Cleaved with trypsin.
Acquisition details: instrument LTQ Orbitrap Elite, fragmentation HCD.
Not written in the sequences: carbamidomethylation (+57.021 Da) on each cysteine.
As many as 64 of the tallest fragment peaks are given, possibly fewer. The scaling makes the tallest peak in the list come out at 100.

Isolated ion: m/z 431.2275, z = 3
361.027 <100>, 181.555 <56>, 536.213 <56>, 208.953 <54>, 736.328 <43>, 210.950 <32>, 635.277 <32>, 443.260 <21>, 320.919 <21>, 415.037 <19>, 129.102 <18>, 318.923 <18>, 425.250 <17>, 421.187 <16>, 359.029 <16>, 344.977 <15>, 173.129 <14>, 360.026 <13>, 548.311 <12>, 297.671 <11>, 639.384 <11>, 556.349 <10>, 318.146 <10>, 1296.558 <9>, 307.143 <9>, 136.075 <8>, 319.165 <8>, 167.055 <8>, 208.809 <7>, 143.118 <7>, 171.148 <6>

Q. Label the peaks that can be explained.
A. 307.14 [y2 +CK] | 421.19 [y3 +N] | 536.21 [y4 +D] | 635.28 [y5 +V] | 318.15 [y5++] | 736.33 [y6 +T] | 443.26 [b4] | 556.35 [b5 +I] | 129.10 [y1-H2O] | 425.25 [b4-H2O] | 639.38 [b6-H2O]

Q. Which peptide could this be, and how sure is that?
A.
1. KINSITVDNCK: firm

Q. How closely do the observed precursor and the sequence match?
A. We calculate m/z 431.2273, so the error is +0.4 ppm.

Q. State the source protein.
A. Adenylyl cyclase-associated protein 1 (Cap1, P40124), residues 365 to 375.